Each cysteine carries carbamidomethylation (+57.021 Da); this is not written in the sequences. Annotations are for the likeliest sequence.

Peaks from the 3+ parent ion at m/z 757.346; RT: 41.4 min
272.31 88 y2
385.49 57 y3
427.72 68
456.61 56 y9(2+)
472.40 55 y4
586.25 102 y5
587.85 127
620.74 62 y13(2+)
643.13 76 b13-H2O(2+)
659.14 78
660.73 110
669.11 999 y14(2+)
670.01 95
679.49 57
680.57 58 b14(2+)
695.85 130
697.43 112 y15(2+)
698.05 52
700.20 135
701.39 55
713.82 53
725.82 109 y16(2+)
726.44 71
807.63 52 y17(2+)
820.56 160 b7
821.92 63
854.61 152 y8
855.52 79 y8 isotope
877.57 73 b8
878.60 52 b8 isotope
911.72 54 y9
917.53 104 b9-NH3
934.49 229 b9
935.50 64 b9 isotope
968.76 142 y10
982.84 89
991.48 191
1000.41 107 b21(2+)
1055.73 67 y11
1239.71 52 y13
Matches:
1. SHNFGNYGGPPSSGGPGNNSLPR [0.99]
Modified residues: none
Elemental formula: C96H140N32O33
Intensity explained: 70%
Cleavages seen: 13 of 22
Protein: Protein encore (enc, Q8MSX1)
Protein positions: 639-661
Observed mass: 2269.016 Da
Residues the ladder does not order: S1-N6, P11-S12, P16-N18, P22-R23

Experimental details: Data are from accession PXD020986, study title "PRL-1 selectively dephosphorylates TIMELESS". Sample origin: Drosophila melanogaster. Sample conditions: strain: S2; material: cells, immunoprecipitated gel band. Digestion enzyme: trypsin. Note that the data were acquired on LTQ Orbitrap Elite with CID fragmentation. Low-resolution MS/MS; allow 0.5 m/z on fragment masses.